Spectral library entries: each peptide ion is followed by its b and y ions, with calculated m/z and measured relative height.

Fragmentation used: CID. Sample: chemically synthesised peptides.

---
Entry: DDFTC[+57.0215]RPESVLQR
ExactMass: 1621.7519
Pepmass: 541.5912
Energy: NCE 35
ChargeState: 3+
mz: [696.856, 572.798, 623.322, 492.783, 515.330, 416.262, 479.177, 231.061, 414.732, 378.130, 511.206, 602.362, 828.457, 604.256, 398.158, 639.208, 303.178, 446.685, 724.827, 754.370, 795.309, 175.119, 554.722, 660.798]
ab: [1000, 730, 600, 320, 180, 150, 130, 120, 110, 80, 80, 70, 70, 60, 50, 50, 30, 30, 30, 30, 30, 20, 20, 20]
ion: ["y11^2", "y9^2", "y10^2", "y8^2", "y4", "y3", "b4", "b2", "y7^2", "b3", "b8^2", "y5", "y7", "b10^2", "b6^2", "b5", "y2", "b7^2", "b12^2", "y12^2", "b6", "y1", "b9^2", "b11^2"]

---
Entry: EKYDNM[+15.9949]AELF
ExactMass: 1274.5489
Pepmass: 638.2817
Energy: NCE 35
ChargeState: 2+
mz: [555.742, 997.393, 1110.477, 279.170, 499.200, 1018.419, 740.328, 868.351, 536.235, 797.313, 479.250, 626.285, 408.213, 421.208, 258.145, 650.278, 855.355, 573.760]
ab: [1000, 610, 430, 410, 170, 150, 120, 100, 90, 80, 70, 60, 40, 30, 20, 20, 20, 10]
ion: ["b9^2", "b8", "b9", "y2", "b8^2", "y8", "y6", "b7", "b4", "b6", "y4", "y5", "y3", "b3", "b2", "b5", "y7", "y9^2"]

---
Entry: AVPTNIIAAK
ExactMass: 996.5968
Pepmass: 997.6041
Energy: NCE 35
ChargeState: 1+
mz: [827.499, 851.499, 709.424, 596.340, 780.461, 402.271, 629.398, 515.355, 483.256]
ab: [1000, 190, 120, 110, 110, 80, 40, 30, 20]
ion: ["y8", "b9", "b7", "b6", "b8", "y4", "y6", "y5", "b5"]

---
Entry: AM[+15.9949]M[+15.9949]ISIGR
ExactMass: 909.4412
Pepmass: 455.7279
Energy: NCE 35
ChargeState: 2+
mz: [692.376, 432.257, 545.341, 366.115, 420.209, 219.080, 232.140, 479.199, 345.224, 566.231, 346.692, 679.315, 175.119, 736.337]
ab: [1000, 730, 360, 290, 290, 280, 260, 260, 170, 70, 60, 60, 40, 20]
ion: ["y6", "y4", "y5", "b3", "y7^2", "b2", "y2", "b4", "y3", "b5", "y6^2", "b6", "y1", "b7"]

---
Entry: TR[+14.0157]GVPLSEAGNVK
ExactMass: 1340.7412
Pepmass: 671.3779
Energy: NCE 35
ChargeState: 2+
mz: [854.473, 598.325, 428.262, 488.283, 1096.575, 1195.643, 914.494, 638.398, 982.532, 925.510, 548.791, 1070.584, 463.259, 617.325, 491.769, 725.430, 427.740, 417.246, 704.357, 246.181, 272.172, 535.796, 360.224, 329.193, 525.314, 1013.563, 620.854, 309.166, 363.219, 409.224, 457.751, 817.441, 352.682, 507.285]
ab: [1000, 780, 680, 670, 660, 570, 540, 420, 390, 380, 360, 300, 210, 210, 200, 200, 180, 160, 130, 120, 90, 90, 60, 50, 50, 40, 30, 20, 20, 20, 20, 20, 10, 10]
ion: ["b8", "b12^2", "b4", "y5", "b11", "b12", "y9", "b6", "b10", "b9", "b11^2", "y11", "b9^2", "y6", "b10^2", "b7", "b8^2", "y4", "y7", "y2", "b2", "y11^2", "y3", "b3", "b5", "y10", "y12^2", "y6^2", "b7^2", "y8^2", "y9^2", "y8", "y7^2", "y10^2"]

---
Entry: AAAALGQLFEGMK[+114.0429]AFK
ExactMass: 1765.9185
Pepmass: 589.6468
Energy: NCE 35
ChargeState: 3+
mz: [812.929, 685.350, 741.892, 777.411, 398.240, 285.156, 214.119, 536.268, 656.840, 848.448, 462.734, 795.418, 365.218, 455.261, 607.356, 696.404, 924.461]
ab: [1000, 590, 280, 200, 130, 60, 40, 40, 40, 40, 20, 20, 10, 10, 10, 10, 10]
ion: ["y14^2", "y11^2", "y12^2", "y13^2", "b5", "b4", "b3", "y8^2", "y10^2", "y15^2", "y7^2", "y6", "y3", "b6", "y4", "b8", "y7"]

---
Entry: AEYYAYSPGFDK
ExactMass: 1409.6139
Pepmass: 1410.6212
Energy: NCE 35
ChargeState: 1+
mz: [563.282, 650.314, 1210.542, 813.378, 884.415, 1047.478, 1149.489, 848.346, 1264.516, 761.314, 466.230, 598.251, 527.214, 1002.420, 1339.584]
ab: [1000, 540, 450, 270, 230, 180, 80, 70, 70, 60, 50, 40, 30, 20, 20]
ion: ["y5", "y6", "y10", "y7", "y8", "y9", "b10", "b7", "b11", "b6", "y4", "b5", "b4", "b9", "y11"]